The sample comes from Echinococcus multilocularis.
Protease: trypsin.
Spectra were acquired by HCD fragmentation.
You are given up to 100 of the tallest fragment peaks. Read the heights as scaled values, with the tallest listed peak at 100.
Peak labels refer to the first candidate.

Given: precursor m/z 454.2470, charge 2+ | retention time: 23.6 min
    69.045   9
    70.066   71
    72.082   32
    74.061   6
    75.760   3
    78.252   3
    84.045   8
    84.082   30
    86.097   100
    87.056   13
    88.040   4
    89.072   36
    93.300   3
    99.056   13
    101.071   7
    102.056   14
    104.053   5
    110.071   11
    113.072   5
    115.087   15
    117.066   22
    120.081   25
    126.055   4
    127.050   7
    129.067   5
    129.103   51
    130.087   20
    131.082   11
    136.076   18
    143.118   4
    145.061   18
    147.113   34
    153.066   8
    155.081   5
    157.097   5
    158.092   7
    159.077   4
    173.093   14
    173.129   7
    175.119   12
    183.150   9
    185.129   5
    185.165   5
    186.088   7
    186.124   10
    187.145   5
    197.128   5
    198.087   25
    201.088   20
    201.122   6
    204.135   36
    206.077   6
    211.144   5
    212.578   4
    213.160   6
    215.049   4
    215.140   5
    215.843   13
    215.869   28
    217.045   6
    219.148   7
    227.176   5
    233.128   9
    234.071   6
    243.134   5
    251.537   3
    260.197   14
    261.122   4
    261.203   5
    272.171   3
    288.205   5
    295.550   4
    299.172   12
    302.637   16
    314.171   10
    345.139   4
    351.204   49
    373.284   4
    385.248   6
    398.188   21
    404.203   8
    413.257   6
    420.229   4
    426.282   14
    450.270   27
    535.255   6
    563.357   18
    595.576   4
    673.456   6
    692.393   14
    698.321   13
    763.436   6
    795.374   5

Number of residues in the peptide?
Its length is 9 residues.

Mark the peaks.
147.113 is y(1) +K | 204.135 is y(2) +G | 351.204 is y(3) +F | 450.270 is y(4) +V | 563.357 is y(5) +I | 692.393 is y(6) +E | 763.436 is y(7) +A | 145.061 is b(2) +GS | 345.139 is b(4) +AE | 129.103 is y(1)-H2O | 130.087 is y(1)-NH3 | 186.124 is y(2)-H2O | 127.050 is b(2)-H2O | 198.087 is b(3)-H2O | 117.066 is a(2) | 314.171 is int. AEI | 72.082 is Imm-V | 84.045 is Imm-E-H2O | 84.082 is Imm-K-NH3 | 86.097 is Imm-L/I | 102.056 is Imm-E | 120.081 is Imm-F

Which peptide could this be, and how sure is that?
GSAEIVFGK
Confidence: confident

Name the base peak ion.
It is Imm-L/I at m/z 86.097: the immonium ion of leucine or isoleucine.

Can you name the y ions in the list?
y1, y2, y3, y4, y5, y6 and y7.

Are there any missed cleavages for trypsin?
None present.

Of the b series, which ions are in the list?
b2 and b4.